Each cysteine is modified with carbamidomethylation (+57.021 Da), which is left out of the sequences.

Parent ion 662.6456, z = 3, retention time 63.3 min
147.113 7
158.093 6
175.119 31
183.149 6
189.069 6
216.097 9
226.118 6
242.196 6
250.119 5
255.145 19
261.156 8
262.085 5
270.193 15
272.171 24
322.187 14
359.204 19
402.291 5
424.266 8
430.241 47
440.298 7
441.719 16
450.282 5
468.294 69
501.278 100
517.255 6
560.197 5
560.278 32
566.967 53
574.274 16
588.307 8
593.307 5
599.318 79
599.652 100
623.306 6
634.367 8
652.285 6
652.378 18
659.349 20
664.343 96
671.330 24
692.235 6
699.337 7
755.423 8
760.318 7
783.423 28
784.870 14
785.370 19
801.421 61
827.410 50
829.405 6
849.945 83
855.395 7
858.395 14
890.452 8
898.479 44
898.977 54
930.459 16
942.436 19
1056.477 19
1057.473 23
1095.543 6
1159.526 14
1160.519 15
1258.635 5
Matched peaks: {"y1 +R": 175.119, "y2 +P": 272.171, "y3 +S": 359.204, "y4 +A": 430.241, "y5 +A": 501.278, "y6 +Y": 664.343, "y7 +Y": 827.410, "y8 +D": 942.436, "y9 +N": 1056.477, "b2 +RL": 270.193, "b4 +PT": 468.294, "b6 +PS": 652.378, "b7 +M": 783.423, "b8 +M(ox)": 930.459, "b10 +ND": 1159.526, "y1-NH3": 158.093, "y2-NH3": 255.145, "b4-H2O": 450.282, "b6-H2O": 634.367, "a2": 242.196, "a4": 440.298, "a7": 755.423, "M(ox)N internal": 262.085, "PSMM(ox)ND internal": 692.235, "y9 M+1": 1057.473}
Best candidate: RLPTPSMM(ox)NDYYAASPR - 0.95
Mods: oxidation on M8
Formula: C85H132N24O27S2
Monoisotopic mass: 1984.9135 Da
Intensity explained: 45%
Organism: Homo sapiens

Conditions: Sample from Homo sapiens. Recorded for this sample: strain: COLO320. The digesting enzyme was trypsin. Fragmentation was done with HCD.